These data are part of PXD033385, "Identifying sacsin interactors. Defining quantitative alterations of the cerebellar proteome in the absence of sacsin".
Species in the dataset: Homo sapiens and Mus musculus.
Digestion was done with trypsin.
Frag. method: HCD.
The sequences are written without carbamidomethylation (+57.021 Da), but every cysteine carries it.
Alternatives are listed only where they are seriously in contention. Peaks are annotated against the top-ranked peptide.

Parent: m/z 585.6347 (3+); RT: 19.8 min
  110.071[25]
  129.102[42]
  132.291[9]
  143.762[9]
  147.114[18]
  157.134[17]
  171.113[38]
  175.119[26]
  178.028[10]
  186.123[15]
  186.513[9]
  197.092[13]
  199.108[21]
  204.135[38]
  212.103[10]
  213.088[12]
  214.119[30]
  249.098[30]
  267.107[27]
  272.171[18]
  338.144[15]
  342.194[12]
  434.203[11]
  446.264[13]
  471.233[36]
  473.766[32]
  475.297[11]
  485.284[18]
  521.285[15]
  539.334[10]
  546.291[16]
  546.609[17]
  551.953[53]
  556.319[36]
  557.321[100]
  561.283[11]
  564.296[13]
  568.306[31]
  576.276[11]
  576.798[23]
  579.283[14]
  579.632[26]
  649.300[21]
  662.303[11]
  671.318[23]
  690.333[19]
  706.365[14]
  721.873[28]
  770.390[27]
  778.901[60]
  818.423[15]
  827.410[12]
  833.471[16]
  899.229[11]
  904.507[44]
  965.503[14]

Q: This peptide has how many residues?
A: The peptide has 16 residues.

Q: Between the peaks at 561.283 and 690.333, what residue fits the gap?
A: For a gap of 129.050, the match is glutamate (E), with residue mass 129.043.

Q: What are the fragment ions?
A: y1 +K 147.114; y2 +G 204.135; y4 +LE 446.264; y5 +D 561.283; y6 +E 690.333; y7 +K 818.423; y8^2+ +K 473.766; y13^2+ 721.873; y14^2+ +N 778.901; y15^2+ +P 827.410; y15^3+ 551.953; b2 +TP 199.108; y1-18 129.102; y2-18 186.123; y14-17^2+ 770.390; a2 171.113; prec-18^3+ 579.632; internal PNIDK 568.306

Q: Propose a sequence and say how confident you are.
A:
  TPNGPNIDKKEDLEGK - 99%